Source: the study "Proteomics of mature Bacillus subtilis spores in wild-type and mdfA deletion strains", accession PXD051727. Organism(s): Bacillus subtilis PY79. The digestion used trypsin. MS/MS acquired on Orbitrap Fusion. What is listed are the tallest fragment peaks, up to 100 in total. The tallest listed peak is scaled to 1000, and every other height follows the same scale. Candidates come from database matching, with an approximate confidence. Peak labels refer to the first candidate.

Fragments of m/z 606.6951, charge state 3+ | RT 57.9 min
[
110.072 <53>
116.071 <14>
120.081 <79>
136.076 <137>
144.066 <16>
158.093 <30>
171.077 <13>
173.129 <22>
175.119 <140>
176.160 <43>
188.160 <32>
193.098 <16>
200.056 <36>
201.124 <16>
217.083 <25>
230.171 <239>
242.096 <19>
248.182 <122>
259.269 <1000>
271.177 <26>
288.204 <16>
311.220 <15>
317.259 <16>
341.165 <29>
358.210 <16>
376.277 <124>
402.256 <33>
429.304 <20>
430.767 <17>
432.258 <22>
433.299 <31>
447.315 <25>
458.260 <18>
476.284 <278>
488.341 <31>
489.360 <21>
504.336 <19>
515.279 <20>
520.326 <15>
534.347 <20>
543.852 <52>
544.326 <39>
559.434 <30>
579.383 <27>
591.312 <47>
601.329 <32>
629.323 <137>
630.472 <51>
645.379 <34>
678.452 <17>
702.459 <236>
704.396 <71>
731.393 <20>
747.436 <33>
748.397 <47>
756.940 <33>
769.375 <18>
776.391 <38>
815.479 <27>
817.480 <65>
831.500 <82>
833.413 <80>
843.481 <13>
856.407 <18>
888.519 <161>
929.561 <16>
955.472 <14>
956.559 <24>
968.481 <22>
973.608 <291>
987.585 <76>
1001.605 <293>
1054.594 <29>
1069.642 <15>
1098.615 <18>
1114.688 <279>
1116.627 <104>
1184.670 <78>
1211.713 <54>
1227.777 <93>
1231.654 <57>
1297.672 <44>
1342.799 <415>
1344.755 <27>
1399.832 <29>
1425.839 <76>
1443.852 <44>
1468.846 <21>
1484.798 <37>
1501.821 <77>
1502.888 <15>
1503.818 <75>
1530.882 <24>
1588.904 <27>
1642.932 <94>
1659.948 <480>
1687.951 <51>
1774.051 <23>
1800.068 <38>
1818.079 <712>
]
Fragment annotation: y1 +R (175.12) | y2 +I (288.20) | y4 +TS (476.28) | y5 +D (591.31) | y6 +L (704.40) | y7 +L (817.48) | y9 +GL (987.59) | y10 +E (1116.63) | y11 +D (1231.65) | b2 +[+229.1629]-K[+229.1629]D (702.46) | b3 +E (831.50) | b4 +G (888.52) | b5 +L (1001.61) | b6 +L (1114.69) | b7 +L (1227.78) | b8 +D (1342.80) | b9 +T (1443.85) | b10 +S (1530.88) | y1-NH3 (158.09) | y2-NH3 (271.18) | y3-NH3 (358.21) | y10-H2O (1098.62) | b9-H2O (1425.84) | b10-H2O++ (756.94) | a1 (559.43) | a5 (973.61) | a10 (1502.89) | p (1818.08) | tag ion (230.17)
Sequence: [+229.1629]-K[+229.1629]DEGLLLDTSIR
P(correct): 0.99
Also possible: none close
Mods: a TMT 6/10/11-plex tag on the N-terminus and a TMT 6/10/11-plex tag on K1
Elemental formula: C74[13C]8H142N18[15N]2O25
Precursor mass error: -1.6 ppm
Share of listed intensity explained: 49%
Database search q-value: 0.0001
From protein: Ribose import ATP-binding protein RbsA (rbsA, P36947)
Residues whose order the peaks leave open: none